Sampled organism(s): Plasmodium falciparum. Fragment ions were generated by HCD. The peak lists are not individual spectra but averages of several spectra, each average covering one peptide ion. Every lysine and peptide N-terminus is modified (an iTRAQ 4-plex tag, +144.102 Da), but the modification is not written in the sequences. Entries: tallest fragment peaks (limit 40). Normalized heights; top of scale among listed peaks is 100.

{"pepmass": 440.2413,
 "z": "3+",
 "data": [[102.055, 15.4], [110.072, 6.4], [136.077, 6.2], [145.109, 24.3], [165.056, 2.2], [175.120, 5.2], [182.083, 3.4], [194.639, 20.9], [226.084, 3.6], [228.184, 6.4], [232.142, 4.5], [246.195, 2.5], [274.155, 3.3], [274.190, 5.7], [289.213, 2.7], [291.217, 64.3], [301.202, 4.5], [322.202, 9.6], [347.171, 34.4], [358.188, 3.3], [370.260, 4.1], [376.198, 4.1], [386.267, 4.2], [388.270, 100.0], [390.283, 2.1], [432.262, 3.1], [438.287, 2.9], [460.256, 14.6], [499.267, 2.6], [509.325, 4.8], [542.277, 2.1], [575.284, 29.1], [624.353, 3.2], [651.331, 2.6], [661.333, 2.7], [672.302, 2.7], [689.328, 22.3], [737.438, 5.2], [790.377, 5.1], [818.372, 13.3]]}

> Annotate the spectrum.
102.06 -> imm. E | 145.11 -> cleaved tag | 194.64 -> y2++ | 232.14 -> b1 | 274.19 -> y1-NH3 | 291.22 -> y1 | 347.17 -> b2 | 370.26 -> y2-H2O | 388.27 -> y2 | 432.26 -> a3 | 460.26 -> b3 | 575.28 -> b4 | 661.33 -> a5 | 672.30 -> b5-NH3 | 689.33 -> b5 | 790.38 -> a6 | 818.37 -> b6

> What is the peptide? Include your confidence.
SDLDNEIPK
P(correct): 99%
Other contenders: -

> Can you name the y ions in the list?
y1 and y2.